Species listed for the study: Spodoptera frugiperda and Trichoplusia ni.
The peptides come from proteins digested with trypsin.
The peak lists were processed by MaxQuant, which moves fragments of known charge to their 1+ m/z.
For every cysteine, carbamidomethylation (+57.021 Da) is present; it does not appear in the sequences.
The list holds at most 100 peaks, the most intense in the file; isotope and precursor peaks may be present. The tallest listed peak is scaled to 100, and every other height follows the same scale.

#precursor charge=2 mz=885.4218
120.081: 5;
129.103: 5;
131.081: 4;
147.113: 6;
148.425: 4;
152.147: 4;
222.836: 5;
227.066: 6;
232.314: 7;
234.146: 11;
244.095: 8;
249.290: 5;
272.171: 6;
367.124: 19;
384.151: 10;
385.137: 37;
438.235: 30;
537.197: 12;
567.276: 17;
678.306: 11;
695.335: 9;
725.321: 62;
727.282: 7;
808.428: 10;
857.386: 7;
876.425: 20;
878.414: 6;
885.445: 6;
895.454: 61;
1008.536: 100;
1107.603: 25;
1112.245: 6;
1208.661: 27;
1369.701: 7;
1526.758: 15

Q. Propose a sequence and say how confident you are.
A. QDGTCTVLSLQEGFSK 99%

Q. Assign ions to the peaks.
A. 120.081: F immonium, 129.103: y1-H2O, 147.113: y1, 227.066: b2-NH3, 234.146: y2, 244.095: b2, 384.151: b4-H2O, 385.137: b4-NH3, 438.235: y4, 567.276: y5, 678.306: y6-NH3, 695.335: y6, 808.428: y7, 857.386: b8-H2O, 876.425: prec-H2O 2+, 878.414: y8-NH3, 895.454: y8, 1008.536: y9, 1107.603: y10, 1208.661: y11, 1526.758: y14

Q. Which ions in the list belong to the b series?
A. b2.

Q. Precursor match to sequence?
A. m/z calculated: 885.4224. Resulting error: -0.6 ppm.

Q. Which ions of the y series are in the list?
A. y1, y2, y4, y5, y6, y7, y8, y9, y10, y11 and y14.

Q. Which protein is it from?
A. Proteasomal ATPase-associated factor 1 (LOC113501680, A0A7E5WDC5, Trichoplusia ni), residues 332 to 347.